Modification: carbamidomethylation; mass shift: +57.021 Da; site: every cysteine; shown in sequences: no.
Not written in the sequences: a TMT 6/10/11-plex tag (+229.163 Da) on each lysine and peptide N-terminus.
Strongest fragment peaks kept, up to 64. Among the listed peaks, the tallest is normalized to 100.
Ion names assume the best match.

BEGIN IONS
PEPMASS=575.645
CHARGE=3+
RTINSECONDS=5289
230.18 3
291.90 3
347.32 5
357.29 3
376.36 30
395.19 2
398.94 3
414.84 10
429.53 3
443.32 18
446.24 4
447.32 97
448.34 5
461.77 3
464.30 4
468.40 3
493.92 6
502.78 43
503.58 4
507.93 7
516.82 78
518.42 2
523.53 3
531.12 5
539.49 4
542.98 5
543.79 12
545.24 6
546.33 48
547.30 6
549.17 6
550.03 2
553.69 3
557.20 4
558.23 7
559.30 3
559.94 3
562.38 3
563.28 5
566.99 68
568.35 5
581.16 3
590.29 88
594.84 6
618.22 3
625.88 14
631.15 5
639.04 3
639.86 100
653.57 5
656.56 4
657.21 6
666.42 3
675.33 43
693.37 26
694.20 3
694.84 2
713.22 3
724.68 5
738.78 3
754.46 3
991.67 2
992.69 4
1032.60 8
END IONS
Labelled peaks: 376.36 -> y1; 414.84 -> b5++; 443.32 -> b6++; 447.32 -> y2; 448.34 -> y2 isotope; 468.40 -> b2; 516.82 -> b7++; 546.33 -> y3; 547.30 -> y3 isotope; 590.29 -> b8++; 639.86 -> b9++; 675.33 -> b10++; 693.37 -> y4; 694.20 -> y4 isotope; 713.22 -> b4; 1032.60 -> b7
What it could be: {"THNMDGFFVAK": "firm, 99%"}
Formula: C73[13C]8H123N17[15N]2O20S
Theoretical neutral mass: 1723.9122 Da
Share of listed intensity explained: 65%
Measured neutral mass: 1723.913 Da

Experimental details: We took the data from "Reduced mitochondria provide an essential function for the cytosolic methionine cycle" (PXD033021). organism=Paratrimastix pyriformis. Sample conditions: material: cells; tmt channels: differential centrifugation subcellular fractions (LOPIT). Protease used: trypsin. Spectra from Orbitrap Fusion, fragmentation method CID. Fragment m/z values are accurate only to about 0.5.